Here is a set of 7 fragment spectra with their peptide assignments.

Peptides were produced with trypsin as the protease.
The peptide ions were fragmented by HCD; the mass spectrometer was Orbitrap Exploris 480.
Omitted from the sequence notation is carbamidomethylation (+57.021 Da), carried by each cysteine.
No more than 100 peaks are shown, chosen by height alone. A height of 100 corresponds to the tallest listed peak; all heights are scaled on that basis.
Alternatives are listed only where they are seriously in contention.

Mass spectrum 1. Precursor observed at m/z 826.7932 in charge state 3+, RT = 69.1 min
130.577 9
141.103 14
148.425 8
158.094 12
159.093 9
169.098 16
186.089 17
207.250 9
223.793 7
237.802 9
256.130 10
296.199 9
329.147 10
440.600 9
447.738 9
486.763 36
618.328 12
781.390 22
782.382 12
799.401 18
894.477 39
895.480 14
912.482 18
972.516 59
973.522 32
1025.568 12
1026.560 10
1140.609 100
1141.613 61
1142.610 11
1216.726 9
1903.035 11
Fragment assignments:
| m/z | ion |
|---|---|
| 1140.609 | y11 |
| 1141.613 | y11 M+1 |
| 972.516 | y9 |
| 894.477 | b9-H2O |
| 486.763 | y9 2+ |
| 973.522 | y9 M+1 |
| 781.390 | b8-H2O |
| 799.401 | b8 |
| 912.482 | b9 |
| 186.089 | b2 |
| 169.098 | PA internal |
| 895.480 | b9-H2O M+1 |
| 141.103 | PA-CO internal |
| 618.328 | y5 |
| 1025.568 | b10 |
| 158.094 | a2 |
| 782.382 | b8-NH3 |
| 1142.610 | y11 M+2 |
| 256.130 | PAS internal |
| 329.147 | AQE internal |
Peptide call: NAAQELATLLLSLPAPASVQQQSK [high]

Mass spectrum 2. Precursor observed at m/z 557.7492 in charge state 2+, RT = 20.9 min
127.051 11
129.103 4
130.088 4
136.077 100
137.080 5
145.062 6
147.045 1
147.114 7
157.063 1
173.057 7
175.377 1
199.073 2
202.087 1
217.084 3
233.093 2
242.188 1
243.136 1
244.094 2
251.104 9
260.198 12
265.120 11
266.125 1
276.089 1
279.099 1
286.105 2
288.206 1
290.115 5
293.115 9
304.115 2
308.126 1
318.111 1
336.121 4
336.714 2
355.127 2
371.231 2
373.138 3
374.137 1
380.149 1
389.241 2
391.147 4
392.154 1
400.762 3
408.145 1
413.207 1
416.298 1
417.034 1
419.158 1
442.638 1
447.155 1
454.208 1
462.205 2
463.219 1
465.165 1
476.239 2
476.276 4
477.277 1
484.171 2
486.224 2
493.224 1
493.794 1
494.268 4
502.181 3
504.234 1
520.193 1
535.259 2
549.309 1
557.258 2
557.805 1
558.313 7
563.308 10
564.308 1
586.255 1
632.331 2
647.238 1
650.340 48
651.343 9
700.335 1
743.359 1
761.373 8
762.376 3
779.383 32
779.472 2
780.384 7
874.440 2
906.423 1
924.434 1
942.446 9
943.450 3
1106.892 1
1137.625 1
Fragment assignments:
| m/z | ion |
|---|---|
| 136.077 | Imm-Y |
| 650.340 | y6 |
| 779.383 | y7 |
| 260.198 | y2 |
| 265.120 | YE-CO internal |
| 563.308 | y5 |
| 651.343 | y6 M+1 |
| 293.115 | YE internal |
| 942.446 | y8 |
| 251.104 | DY-CO internal |
| 761.373 | y7-H2O |
| 147.114 | y1 |
| 780.384 | y7 M+1 |
| 173.057 | b2 |
| 145.062 | a2 |
| 137.080 | Imm-Y M+1 |
| 476.276 | y4 |
| 129.103 | y1-H2O |
| 391.147 | ESSS internal |
| 130.088 | y1-NH3 |
| 336.121 | b3 |
| 762.376 | y7-H2O M+1 |
| 217.084 | ES internal |
| 943.450 | y8 M+1 |
| 632.331 | y6-H2O |
| 371.231 | y3-H2O |
| 199.073 | ES-H2O internal |
| 304.115 | ESS internal |
| 286.105 | ESS-H2O internal |
| 389.241 | y3 |
| 564.308 | y5 M+1 |
| 308.126 | a3 |
| 318.111 | b3-H2O |
| 463.219 | y8-NH3 2+ |
| 279.099 | DY internal |
| 242.188 | y2-H2O |
| 266.125 | YE-CO internal M+1 |
| 380.149 | YES internal |
| 447.155 | b4-H2O |
| 924.434 | y8-H2O |
| 477.277 | y4 M+1 |
| 465.165 | b4 |
| 243.136 | EL internal |
| 392.154 | ESSS internal M+1 |
| 408.145 | DYE internal |
Peptide call: GDYESSSELK [very high]

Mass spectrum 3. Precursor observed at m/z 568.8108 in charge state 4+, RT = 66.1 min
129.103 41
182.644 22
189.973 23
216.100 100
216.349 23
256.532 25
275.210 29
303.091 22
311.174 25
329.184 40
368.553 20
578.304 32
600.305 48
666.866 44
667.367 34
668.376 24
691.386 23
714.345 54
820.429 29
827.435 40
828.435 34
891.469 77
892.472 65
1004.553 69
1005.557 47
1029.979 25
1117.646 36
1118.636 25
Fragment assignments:
| m/z | ion |
|---|---|
| 216.100 | SQ internal |
| 891.469 | y8 |
| 1004.553 | y9 |
| 892.472 | y8 M+1 |
| 714.345 | b7 |
| 600.305 | b6 |
| 1005.557 | y9 M+1 |
| 666.866 | y12 2+ |
| 129.103 | y1-H2O |
| 827.435 | b8 |
| 329.184 | LSQ internal |
| 1117.646 | y10 |
| 828.435 | b8 M+1 |
| 667.367 | y12 2+ M+1 |
| 578.304 | y5 |
| 275.210 | y2 |
| 820.429 | y7 |
| 311.174 | LSQ-H2O internal |
| 691.386 | y6 |
Peptide call: DKGALDNLLSQLIAELGMDKK [very high]

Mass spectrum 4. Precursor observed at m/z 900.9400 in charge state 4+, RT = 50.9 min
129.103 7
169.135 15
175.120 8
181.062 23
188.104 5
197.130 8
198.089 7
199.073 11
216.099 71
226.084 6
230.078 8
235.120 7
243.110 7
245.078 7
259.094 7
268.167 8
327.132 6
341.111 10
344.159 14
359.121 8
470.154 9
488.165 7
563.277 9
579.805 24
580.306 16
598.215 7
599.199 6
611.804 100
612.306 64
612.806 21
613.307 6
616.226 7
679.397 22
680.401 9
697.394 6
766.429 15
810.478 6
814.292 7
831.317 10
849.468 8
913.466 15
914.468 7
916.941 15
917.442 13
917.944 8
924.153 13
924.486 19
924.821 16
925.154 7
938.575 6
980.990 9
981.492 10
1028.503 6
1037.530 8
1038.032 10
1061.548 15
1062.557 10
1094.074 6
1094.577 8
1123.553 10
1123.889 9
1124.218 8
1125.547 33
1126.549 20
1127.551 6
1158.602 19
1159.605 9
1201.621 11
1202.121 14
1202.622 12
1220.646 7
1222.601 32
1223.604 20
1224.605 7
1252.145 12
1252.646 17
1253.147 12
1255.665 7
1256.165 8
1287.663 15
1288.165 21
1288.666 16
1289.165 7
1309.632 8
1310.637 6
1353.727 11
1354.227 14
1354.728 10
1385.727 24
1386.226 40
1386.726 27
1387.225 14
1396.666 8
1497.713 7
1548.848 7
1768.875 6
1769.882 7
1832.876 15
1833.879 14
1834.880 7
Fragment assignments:
| m/z | ion |
|---|---|
| 611.804 | y10 2+ |
| 216.099 | b2 |
| 612.306 | y10 2+ M+1 |
| 1386.226 | y25 2+ M+1 |
| 1125.547 | y9 |
| 1222.601 | y10 |
| 1386.726 | y25 2+ M+2 |
| 1385.727 | y25 2+ |
| 579.805 | y10-CH4SO 2+ |
| 679.397 | y5 |
| 1288.165 | y23 2+ M+1 |
| 612.806 | y10 2+ M+2 |
| 1223.604 | y10 M+1 |
| 1126.549 | y9 M+1 |
| 1158.602 | y10-CH4SO |
| 924.486 | y25 3+ M+1 |
| 1252.646 | y22 2+ M+1 |
| 924.821 | y25 3+ M+2 |
| 580.306 | y10-CH4SO 2+ M+1 |
| 1288.666 | y23 2+ M+2 |
| 913.466 | y7 |
| 169.135 | PV-CO internal |
| 1287.663 | y23 2+ |
| 1832.876 | y16 |
| 1061.548 | y9-CH4SO |
| 766.429 | y6 |
| 916.941 | y16 2+ |
| 1202.121 | y21 2+ M+1 |
| 1833.879 | y16 M+1 |
| 1354.227 | y25-CH4SO 2+ M+1 |
| 1387.225 | y25 2+ M+3 |
| 344.159 | b3 |
| 917.442 | y16 2+ M+1 |
| 924.153 | y25 3+ |
| 1252.145 | y22 2+ |
| 1202.622 | y21 2+ M+2 |
| 1253.147 | y22 2+ M+2 |
| 1353.727 | y25-CH4SO 2+ |
| 199.073 | b2-NH3 |
| 1201.621 | y21 2+ |
| 981.492 | y17 2+ M+1 |
| 1038.032 | y18 2+ M+1 |
| 1062.557 | y9-CH4SO M+1 |
| 831.317 | b7 |
| 341.111 | NDE-H2O internal |
| 1354.728 | y25-CH4SO 2+ M+2 |
| 980.990 | y17 2+ |
| 680.401 | y5 M+1 |
| 563.277 | y9 2+ |
| 1159.605 | y10-CH4SO M+1 |
| 175.120 | y1 |
| 1037.530 | y18 2+ |
| 1309.632 | y11 |
| 917.944 | y16 2+ M+2 |
| 230.078 | ND internal |
| 1396.666 | y12 |
| 1094.577 | y19 2+ M+1 |
| 1256.165 | y23-CH4SO 2+ M+1 |
| 268.167 | PVA internal |
| 197.130 | PV internal |
| 849.468 | y7-CH4SO |
| 359.121 | NDE internal |
| 1497.713 | y13 |
| 245.078 | DE internal |
| 914.468 | y7 M+1 |
| 1769.882 | b16 M+1 |
| 1224.605 | y10 M+2 |
| 1289.165 | y23 2+ M+3 |
| 198.089 | b2-H2O |
| 243.110 | QN internal |
| 235.120 | PH internal |
| 1255.665 | y23-CH4SO 2+ |
| 814.292 | b7-NH3 |
| 1834.880 | y16 M+2 |
| 488.165 | NDEE internal |
| 925.154 | y25 3+ M+3 |
| 259.094 | EE internal |
| 1768.875 | b16 |
| 1094.074 | y19 2+ |
| 1028.503 | y8 |
| 1127.551 | y9 M+2 |
| 327.132 | b3-NH3 |
| 1310.637 | y11 M+1 |
| 613.307 | y10 2+ M+3 |
| 188.104 | a2 |
Peptide call: SQQNDEEPVATSQLLKPHTTSSPPDM[+15.9949]SPFFLR [very high]

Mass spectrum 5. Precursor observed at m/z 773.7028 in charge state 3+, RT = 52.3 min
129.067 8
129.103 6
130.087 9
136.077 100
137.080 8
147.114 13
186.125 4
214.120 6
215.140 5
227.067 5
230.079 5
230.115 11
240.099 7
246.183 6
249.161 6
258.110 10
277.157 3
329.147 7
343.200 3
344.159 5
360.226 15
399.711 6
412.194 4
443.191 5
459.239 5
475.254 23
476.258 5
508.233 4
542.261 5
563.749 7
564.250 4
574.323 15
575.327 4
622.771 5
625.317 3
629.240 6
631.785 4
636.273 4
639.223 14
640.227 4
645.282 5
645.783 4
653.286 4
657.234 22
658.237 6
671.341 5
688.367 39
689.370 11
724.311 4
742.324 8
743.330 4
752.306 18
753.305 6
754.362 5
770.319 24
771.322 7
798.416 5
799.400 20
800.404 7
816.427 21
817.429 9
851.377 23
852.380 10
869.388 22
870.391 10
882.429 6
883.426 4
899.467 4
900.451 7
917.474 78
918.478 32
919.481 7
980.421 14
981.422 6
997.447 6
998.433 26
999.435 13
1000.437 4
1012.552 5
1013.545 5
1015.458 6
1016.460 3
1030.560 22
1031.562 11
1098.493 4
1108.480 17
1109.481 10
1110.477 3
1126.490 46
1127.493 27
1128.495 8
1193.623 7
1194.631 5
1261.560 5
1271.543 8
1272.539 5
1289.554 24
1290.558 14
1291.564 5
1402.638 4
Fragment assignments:
| m/z | ion |
|---|---|
| 136.077 | Imm-Y |
| 917.474 | y8 |
| 1126.490 | b10 |
| 688.367 | y6 |
| 918.478 | y8 M+1 |
| 1127.493 | b10 M+1 |
| 998.433 | b9 |
| 770.319 | b7 |
| 1289.554 | b11 |
| 475.254 | y4 |
| 851.377 | b8-H2O |
| 1030.560 | y9 |
| 869.388 | b8 |
| 657.234 | b6 |
| 816.427 | y7 |
| 799.400 | y7-NH3 |
| 752.306 | b7-H2O |
| 1108.480 | b10-H2O |
| 574.323 | y5 |
| 360.226 | y3 |
| 980.421 | b9-H2O |
| 639.223 | b6-H2O |
| 1290.558 | b11 M+1 |
| 147.114 | y1 |
| 999.435 | b9 M+1 |
| 230.115 | TQ internal |
| 689.370 | y6 M+1 |
| 1031.562 | y9 M+1 |
| 1109.481 | b10-H2O M+1 |
| 870.391 | b8 M+1 |
| 852.380 | b8-H2O M+1 |
| 258.110 | EQ internal |
| 817.429 | y7 M+1 |
| 130.087 | y1-NH3 |
| 1128.495 | b10 M+2 |
| 1271.543 | b11-H2O |
| 137.080 | Imm-Y M+1 |
| 742.324 | a7 |
| 240.099 | EQ-H2O internal |
| 329.147 | NVD internal |
| 919.481 | y8 M+2 |
| 1193.623 | y10 |
| 800.404 | y7-NH3 M+1 |
| 563.749 | b10 2+ |
| 771.322 | b7 M+1 |
| 900.451 | y8-NH3 |
| 981.422 | b9-H2O M+1 |
| 129.103 | y1-H2O |
| 246.183 | y2 |
| 629.240 | a6 |
| 214.120 | NV internal |
| 249.161 | YL-CO internal |
| 753.305 | b7-H2O M+1 |
| 399.711 | y7-H2O 2+ |
| 658.237 | b6 M+1 |
| 1272.539 | b11-H2O M+1 |
| 671.341 | y6-NH3 |
| 230.079 | DN internal |
| 476.258 | y4 M+1 |
| 215.140 | LT internal |
| 344.159 | TQN internal |
| 443.191 | NVDN internal |
| 798.416 | y7-H2O |
| 645.282 | b11 2+ |
| 227.067 | b2-H2O |
| 459.239 | y8 2+ |
| 1291.564 | b11 M+2 |
| 1012.552 | y9-H2O |
| 1261.560 | a11 |
| 1194.631 | y10 M+1 |
| 186.125 | NV-CO internal |
| 899.467 | y8-H2O |
| 564.250 | b10 2+ M+1 |
| 1000.437 | b9 M+2 |
| 640.227 | b6-H2O M+1 |
| 1402.638 | b12 |
| 636.273 | b11-H2O 2+ |
| 645.783 | b11 2+ M+1 |
| 1098.493 | a10 |
| 743.330 | a7 M+1 |
| 575.327 | y5 M+1 |
| 343.200 | y3-NH3 |
| 277.157 | YL internal |
| 1110.477 | b10-H2O M+2 |
Peptide call: EDGSMHIVEQYLTQNVDNVK [very high]

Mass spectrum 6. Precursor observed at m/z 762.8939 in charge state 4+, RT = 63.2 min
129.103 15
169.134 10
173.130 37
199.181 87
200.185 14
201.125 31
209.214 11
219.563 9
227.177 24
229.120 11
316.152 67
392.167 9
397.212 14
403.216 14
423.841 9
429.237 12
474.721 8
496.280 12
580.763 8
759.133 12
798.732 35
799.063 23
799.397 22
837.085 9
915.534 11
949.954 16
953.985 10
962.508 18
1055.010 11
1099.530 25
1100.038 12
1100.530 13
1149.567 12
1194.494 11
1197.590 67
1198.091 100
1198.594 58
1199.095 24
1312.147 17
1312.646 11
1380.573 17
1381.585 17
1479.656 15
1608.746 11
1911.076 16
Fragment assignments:
| m/z | ion |
|---|---|
| 1198.091 | y20 2+ M+1 |
| 199.181 | a2 |
| 1197.590 | y20 2+ |
| 316.152 | SLD internal |
| 1198.594 | y20 2+ M+2 |
| 173.130 | IS-CO internal |
| 798.732 | y20 3+ |
| 201.125 | IS internal |
| 1099.530 | y18 2+ |
| 1199.095 | y20 2+ M+3 |
| 227.177 | b2 |
| 799.063 | y20 3+ M+1 |
| 799.397 | y20 3+ M+2 |
| 1381.585 | y11 M+1 |
| 1380.573 | y11 |
| 949.954 | y15 2+ |
| 1479.656 | y12 |
| 397.212 | PVAE internal |
| 403.216 | y3 |
| 200.185 | a2 M+1 |
| 496.280 | PVAEV internal |
| 1100.038 | y18 2+ M+1 |
| 429.237 | ISLD internal |
| 1194.494 | y10 |
| 229.120 | LD internal |
| 1055.010 | y17-H2O 2+ |
Peptide call: IISLDLPVAEVYKKVWCTTNEGEPMR [high]

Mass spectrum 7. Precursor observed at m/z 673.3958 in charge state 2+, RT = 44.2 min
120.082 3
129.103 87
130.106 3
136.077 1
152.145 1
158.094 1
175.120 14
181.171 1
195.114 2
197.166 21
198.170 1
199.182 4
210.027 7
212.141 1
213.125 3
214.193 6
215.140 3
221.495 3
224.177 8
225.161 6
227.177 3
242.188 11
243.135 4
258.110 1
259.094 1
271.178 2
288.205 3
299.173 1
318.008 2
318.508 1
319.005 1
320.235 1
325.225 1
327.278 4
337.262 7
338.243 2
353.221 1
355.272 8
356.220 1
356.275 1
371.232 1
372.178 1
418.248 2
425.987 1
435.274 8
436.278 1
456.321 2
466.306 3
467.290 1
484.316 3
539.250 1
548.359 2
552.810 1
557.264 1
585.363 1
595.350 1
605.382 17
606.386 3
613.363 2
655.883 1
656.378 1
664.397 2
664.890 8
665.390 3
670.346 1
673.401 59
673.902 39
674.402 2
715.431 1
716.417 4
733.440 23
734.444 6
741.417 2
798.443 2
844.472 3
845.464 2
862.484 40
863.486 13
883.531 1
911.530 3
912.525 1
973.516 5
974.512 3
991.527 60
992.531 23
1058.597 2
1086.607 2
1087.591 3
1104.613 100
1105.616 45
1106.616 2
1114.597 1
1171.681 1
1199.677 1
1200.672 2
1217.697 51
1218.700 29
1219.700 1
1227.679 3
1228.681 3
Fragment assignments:
| m/z | ion |
|---|---|
| 1104.613 | y9 |
| 991.527 | y8 |
| 673.401 | precursor 2+ |
| 1217.697 | y10 |
| 1105.616 | y9 M+1 |
| 862.484 | y7 |
| 673.902 | precursor 2+ M+1 |
| 1218.700 | y10 M+1 |
| 733.440 | y6 |
| 992.531 | y8 M+1 |
| 605.382 | y5 |
| 175.120 | y1 |
| 863.486 | y7 M+1 |
| 242.188 | b2 |
| 224.177 | b2-H2O |
| 435.274 | y3 |
| 664.890 | precursor-NH3 2+ |
| 355.272 | b3 |
| 337.262 | b3-H2O |
| 734.444 | y6 M+1 |
| 225.161 | b2-NH3 |
| 214.193 | a2 |
| 973.516 | y8-H2O |
| 716.417 | y6-NH3 |
| 243.135 | LE internal |
| 199.182 | LL-CO internal |
| 327.278 | a3 |
| 606.386 | y5 M+1 |
| 665.390 | precursor-NH3 2+ M+1 |
| 288.205 | y2 |
| 844.472 | y7-H2O |
| 974.512 | y8-H2O M+1 |
| 911.530 | b8 |
| 227.177 | LL internal |
| 1087.591 | y9-NH3 |
| 484.316 | b4 |
| 215.140 | LE-CO internal |
| 466.306 | b4-H2O |
| 120.082 | Imm-F |
| 418.248 | y3-NH3 |
| 664.397 | precursor-H2O 2+ |
| 674.402 | precursor 2+ M+2 |
| 1058.597 | b9 |
| 613.363 | b5 |
| 548.359 | y4 |
| 798.443 | b7 |
| 1086.607 | y9-H2O |
| 271.178 | y2-NH3 |
| 338.243 | b3-NH3 |
| 456.321 | a4 |
| 845.464 | y7-NH3 |
| 1106.616 | y9 M+2 |
| 741.417 | b6 |
| 1200.672 | y10-NH3 |
| 372.178 | LEE internal |
| 585.363 | a5 |
| 158.094 | y1-NH3 |
| 552.810 | y9 2+ |
| 1171.681 | b10 |
| 595.350 | b5-H2O |
| 1219.700 | y10 M+2 |
| 436.278 | y3 M+1 |
| 299.173 | QGI internal |
| 883.531 | a8 |
| 356.220 | LLE internal |
| 258.110 | EQ internal |
| 1199.677 | y10-H2O |
| 356.275 | b3 M+1 |
| 259.094 | EE internal |
| 467.290 | b4-NH3 |
Peptide call: KLLEEQGIFLR [very high]